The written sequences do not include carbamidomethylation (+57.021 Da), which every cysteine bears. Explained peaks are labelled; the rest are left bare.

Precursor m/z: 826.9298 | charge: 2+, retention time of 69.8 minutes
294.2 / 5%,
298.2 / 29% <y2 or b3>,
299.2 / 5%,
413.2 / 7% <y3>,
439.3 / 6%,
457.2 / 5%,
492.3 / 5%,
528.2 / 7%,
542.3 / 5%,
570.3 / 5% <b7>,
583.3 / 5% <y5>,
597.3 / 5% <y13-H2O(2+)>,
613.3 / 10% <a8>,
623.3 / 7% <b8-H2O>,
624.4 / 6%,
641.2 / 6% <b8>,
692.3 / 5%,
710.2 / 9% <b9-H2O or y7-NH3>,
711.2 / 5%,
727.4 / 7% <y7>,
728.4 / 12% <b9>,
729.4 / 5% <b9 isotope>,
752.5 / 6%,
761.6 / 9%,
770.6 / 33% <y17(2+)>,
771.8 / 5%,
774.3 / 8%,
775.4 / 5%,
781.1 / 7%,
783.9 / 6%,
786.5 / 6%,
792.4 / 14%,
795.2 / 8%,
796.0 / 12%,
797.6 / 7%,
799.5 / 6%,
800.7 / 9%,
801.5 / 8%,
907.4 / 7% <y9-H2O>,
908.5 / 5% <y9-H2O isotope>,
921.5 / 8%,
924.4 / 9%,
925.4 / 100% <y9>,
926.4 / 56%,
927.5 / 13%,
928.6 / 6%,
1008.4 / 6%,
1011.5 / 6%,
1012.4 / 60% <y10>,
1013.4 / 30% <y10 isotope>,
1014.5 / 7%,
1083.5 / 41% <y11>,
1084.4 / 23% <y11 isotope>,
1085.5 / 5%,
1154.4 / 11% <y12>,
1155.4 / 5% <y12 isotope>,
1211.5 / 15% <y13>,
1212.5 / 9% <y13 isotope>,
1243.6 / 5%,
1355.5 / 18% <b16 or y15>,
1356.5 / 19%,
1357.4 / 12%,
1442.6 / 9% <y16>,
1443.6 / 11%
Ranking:
  LPSGSGAASPTGSAVDIR(+10) [99%]
Theoretical neutral mass: 1651.8405 Da; Precursor error: +2.8 ppm; Matched intensity: 59%; Bond coverage: 10 of 17; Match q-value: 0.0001; Protein match: Neuroblast differentiation-associated protein AHNAK (AHNAK, Q09666); Protein positions: 208-225; Measured neutral mass: 1651.845 Da; Residues whose order the peaks leave open: S3-S5, P10-T11, G12-S13, A14-V15, D16-R18

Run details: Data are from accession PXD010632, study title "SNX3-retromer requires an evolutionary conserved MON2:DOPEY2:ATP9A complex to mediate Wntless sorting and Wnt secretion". Species sampled: Homo sapiens. Conditions of this sample: strain: RPE-1; material: cell lysate; extract: GFP nanotrap immunoprecipitation; silac channels: GFP (light), GFP-SNX3 (medium), GFP-SNX12 (heavy). Protein cleavage by trypsin. Mass spectrometer LTQ Orbitrap Velos, fragmentation CID. Fragments were measured at unit resolution, so match them within 0.5 m/z.